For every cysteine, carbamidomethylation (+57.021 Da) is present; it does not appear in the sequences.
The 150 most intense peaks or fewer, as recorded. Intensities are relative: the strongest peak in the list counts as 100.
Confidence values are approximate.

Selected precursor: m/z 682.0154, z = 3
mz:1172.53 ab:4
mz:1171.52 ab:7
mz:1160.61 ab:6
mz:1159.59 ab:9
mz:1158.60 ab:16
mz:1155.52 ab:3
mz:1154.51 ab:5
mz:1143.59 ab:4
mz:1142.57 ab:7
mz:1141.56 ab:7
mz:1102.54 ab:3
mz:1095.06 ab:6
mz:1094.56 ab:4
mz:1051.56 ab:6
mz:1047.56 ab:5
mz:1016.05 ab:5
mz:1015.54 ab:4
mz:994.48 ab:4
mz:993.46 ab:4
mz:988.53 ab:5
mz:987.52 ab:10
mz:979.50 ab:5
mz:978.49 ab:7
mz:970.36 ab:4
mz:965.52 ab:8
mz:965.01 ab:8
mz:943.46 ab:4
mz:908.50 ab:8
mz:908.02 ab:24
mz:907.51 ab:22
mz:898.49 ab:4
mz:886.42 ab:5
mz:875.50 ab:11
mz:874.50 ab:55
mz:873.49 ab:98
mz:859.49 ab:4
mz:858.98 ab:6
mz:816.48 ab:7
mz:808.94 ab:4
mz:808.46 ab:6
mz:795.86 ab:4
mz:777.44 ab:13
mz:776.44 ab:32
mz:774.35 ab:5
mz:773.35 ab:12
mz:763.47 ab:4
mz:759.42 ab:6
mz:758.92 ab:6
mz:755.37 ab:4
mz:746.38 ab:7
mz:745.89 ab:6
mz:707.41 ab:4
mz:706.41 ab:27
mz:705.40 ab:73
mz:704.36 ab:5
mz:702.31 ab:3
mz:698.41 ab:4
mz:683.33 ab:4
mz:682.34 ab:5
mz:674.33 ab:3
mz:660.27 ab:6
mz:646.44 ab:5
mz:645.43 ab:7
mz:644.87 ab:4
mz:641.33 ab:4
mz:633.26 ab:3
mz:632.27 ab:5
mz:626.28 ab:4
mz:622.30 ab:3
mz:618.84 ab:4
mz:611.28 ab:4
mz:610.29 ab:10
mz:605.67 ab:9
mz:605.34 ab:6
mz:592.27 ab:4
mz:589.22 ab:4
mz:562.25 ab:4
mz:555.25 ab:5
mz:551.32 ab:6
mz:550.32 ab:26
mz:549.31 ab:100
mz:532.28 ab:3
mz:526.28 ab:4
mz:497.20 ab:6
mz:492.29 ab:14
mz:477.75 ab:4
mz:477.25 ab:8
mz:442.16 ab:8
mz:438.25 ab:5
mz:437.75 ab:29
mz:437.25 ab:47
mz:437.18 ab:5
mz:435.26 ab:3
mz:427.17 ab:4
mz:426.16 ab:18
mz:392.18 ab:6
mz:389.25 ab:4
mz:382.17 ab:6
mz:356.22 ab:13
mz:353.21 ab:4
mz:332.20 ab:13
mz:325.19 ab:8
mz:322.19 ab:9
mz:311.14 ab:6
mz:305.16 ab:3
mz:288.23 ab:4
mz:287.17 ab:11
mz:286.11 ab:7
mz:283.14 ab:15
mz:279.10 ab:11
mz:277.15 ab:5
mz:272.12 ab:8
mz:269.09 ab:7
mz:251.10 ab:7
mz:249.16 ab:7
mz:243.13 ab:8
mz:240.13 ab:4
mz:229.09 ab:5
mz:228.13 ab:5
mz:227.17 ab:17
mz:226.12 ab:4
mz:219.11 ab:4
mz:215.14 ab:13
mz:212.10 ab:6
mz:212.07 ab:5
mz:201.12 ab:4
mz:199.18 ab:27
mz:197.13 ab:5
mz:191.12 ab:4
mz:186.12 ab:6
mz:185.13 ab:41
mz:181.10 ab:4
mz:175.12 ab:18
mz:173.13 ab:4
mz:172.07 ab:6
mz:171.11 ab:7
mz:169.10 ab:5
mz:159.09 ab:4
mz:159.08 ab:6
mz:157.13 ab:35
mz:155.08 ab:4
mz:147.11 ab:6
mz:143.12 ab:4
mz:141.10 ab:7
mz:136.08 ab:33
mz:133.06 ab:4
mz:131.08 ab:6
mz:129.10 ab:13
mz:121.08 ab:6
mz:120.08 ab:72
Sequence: LAFYDYIGNNPAK(fo)GGLFR - 90%
Modified residues: formylation on K13
Theoretical neutral mass: 2043.0214 Da
Error: +1.4 ppm
Species: Arabidopsis thaliana
Neutral mass: 2043.024 Da
Residues whose order the peaks leave open: L1-A2, Y4-D5
Ions assigned: 549.31 -> y5, 873.49 -> y8, 705.40 -> y6, 120.08 -> immonium F, 874.50 -> y8 M+1, 437.25 -> y8^2, 185.13 -> b2, 157.13 -> a2, 136.08 -> immonium Y, 776.44 -> y7, 437.75 -> y8^2 M+1, 706.41 -> y6 M+1, 550.32 -> y5 M+1, 175.12 -> y1, 426.16 -> int FYD, 1158.60 -> y11, 283.14 -> int FY-CO, 492.29 -> y4, 777.44 -> y7 M+1, 332.20 -> b3, 773.35 -> b6, 875.50 -> y8 M+2, 279.10 -> int YD, 610.29 -> b5, 322.19 -> y2, 325.19 -> int PAK(fo), 442.16 -> int YDY, 477.25 -> b4-H2O, 1141.56 -> y11-NH3, 286.11 -> int GNN, 249.16 -> int YI-CO, 141.10 -> int PA-CO, 251.10 -> int YD-CO, 171.11 -> int IG, 1142.57 -> y11-NH3 M+1, 759.42 -> y7-NH3, 311.14 -> int FY, 212.10 -> int NP, 121.08 -> immonium F M+1, 497.20 -> int AFYD, 392.18 -> int DYI, 551.32 -> y5 M+2, 172.07 -> int GN, 1154.51 -> b10-NH3, 228.13 -> int AK(fo), 277.15 -> int YI, 169.10 -> int PA, 229.09 -> int NN, 774.35 -> b6 M+1, 353.21 -> y6^2, 219.11 -> int AF, 943.46 -> b8, 191.12 -> int AF-CO, 592.27 -> b5-H2O, 427.17 -> int FYD M+1, 707.41 -> y6 M+2, 143.12 -> int IG-CO, 611.28 -> b5 M+1, 532.28 -> y5-NH3, 305.16 -> y2-NH3, 435.26 -> y3, 1155.52 -> b10-NH3 M+1

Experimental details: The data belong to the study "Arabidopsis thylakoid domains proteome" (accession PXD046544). Sample species: Arabidopsis thaliana. The sample: strain: Col-0; genotype: wild type; material: thylakoid grana fraction. enzyme=trypsin. Fragment spectra were generated by HCD and measured on Q Exactive.